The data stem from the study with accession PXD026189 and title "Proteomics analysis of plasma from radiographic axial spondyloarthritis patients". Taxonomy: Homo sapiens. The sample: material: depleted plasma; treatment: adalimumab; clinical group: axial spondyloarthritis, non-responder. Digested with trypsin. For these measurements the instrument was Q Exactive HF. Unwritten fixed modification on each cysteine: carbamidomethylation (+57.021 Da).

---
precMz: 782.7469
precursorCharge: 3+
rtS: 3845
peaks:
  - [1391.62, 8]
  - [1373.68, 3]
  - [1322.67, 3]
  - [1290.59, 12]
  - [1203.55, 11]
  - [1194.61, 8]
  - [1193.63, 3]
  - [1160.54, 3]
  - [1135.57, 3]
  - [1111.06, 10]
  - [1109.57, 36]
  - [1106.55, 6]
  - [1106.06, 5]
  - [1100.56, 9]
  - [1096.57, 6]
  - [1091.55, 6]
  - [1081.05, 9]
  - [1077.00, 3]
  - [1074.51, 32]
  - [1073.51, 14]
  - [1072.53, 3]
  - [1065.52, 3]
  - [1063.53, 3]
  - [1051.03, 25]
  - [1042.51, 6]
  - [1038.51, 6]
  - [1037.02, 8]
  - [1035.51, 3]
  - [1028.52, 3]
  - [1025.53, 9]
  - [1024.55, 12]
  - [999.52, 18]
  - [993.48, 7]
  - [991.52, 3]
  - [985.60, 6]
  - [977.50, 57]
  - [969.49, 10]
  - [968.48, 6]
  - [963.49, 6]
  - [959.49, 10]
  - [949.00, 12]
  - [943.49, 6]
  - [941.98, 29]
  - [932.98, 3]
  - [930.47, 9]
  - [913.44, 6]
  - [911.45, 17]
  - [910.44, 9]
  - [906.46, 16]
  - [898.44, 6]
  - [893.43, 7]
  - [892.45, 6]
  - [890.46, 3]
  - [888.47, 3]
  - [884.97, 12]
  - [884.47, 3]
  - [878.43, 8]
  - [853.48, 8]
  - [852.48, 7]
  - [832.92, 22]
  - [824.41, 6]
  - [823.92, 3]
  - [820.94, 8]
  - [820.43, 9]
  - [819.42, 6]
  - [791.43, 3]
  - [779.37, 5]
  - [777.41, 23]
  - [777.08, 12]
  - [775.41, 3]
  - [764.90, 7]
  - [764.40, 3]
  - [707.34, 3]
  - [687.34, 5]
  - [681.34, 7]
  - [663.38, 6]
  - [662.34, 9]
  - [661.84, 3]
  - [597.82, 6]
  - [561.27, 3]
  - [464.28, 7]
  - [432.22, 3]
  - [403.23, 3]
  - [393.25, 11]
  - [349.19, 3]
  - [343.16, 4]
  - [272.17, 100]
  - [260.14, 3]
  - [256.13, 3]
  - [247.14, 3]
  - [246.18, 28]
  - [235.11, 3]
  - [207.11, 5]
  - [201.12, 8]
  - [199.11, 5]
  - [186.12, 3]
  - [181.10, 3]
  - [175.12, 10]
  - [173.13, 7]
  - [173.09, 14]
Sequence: KGYTQQLAFRQ(deam)PSSAFAAFVK (30%); alternatively KGYTQQ(deam)LAFRQPSSAFAAFVK (30%); alternatively KGYTQ(deam)QLAFRQPSSAFAAFVK (15%)
Positional isomers that this scan does not fully resolve.
Neutral mass: 2345.219 Da
Peak identities for the leading candidate: 186.12 = b2 | 246.18 = y2 | 247.14 = internal FV | 343.16 = internal PSSA | 349.19 = b3 | 393.25 = y3 | 432.22 = b4-H2O | 464.28 = y4 | 561.27 = b5-NH3 | 661.84 = b11²⁺ | 764.40 = y14²⁺ | 777.08 = precursor-NH3³⁺ | 777.41 = precursor-NH3³⁺ 13C | 819.42 = b7 | 820.94 = y15²⁺ | 823.92 = b15-H2O²⁺ | 824.41 = b15-NH3²⁺ | 832.92 = b15²⁺ | 884.97 = y16²⁺ | 890.46 = b8 | 906.46 = b16²⁺ | 932.98 = b17-H2O²⁺ | 941.98 = b17²⁺ | 949.00 = y17²⁺ | 968.48 = b18-H2O²⁺ | 977.50 = b18²⁺ | 999.52 = y18²⁺ | 1024.55 = y10 | 1042.51 = b19-NH3²⁺ | 1051.03 = b19²⁺ | 1072.53 = y19-NH3²⁺ | 1081.05 = y19²⁺ | 1091.55 = b20-H2O²⁺ | 1100.56 = b20²⁺ | 1109.57 = y20²⁺ | 1135.57 = y11-H2O | 1193.63 = b10 | 1322.67 = b11